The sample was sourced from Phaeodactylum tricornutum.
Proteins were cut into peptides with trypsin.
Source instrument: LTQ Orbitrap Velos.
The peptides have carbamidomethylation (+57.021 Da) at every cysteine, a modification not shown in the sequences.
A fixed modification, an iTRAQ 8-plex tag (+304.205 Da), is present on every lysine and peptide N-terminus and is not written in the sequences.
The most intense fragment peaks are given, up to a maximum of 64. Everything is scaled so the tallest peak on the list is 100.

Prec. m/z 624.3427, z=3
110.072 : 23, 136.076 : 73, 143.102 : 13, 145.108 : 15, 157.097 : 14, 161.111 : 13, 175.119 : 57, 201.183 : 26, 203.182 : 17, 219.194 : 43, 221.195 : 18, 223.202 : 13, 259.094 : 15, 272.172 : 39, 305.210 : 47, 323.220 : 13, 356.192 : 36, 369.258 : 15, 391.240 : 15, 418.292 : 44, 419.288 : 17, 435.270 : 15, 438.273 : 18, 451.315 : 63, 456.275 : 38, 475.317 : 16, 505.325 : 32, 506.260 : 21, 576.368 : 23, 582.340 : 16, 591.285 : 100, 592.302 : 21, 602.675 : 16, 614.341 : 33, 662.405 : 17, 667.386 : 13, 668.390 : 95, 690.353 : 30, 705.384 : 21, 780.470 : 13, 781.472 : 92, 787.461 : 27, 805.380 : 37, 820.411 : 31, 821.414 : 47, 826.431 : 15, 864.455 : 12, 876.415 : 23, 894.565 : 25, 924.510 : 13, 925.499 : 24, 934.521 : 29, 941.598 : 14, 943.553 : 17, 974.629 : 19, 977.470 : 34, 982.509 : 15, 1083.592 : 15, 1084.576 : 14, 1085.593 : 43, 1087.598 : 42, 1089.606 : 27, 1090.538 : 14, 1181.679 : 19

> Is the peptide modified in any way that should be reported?
No modifications to list.

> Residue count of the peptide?
15 residues.

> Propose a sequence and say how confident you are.
SIYLLTADVGGTNSR
Match confidence: near certain, 99%

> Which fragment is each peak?
136.076 Imm-Y
175.119 y1
305.210 whole tag
505.325 b2
591.285 y6
668.390 b3
690.353 y7
781.472 b4
805.380 y8
876.415 y9
894.565 b5
977.470 y10
1090.538 y11
1181.679 b8

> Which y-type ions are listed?
y1, y6, y7, y8, y9, y10 and y11.

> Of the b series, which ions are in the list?
b2, b3, b4, b5 and b8.

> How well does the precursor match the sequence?
The m/z should be 624.3440 in theory, so the error is -2.1 ppm.

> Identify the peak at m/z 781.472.
m/z 781.472 is identified as b4, representing the first 4 residues (SIYL), charge 1+.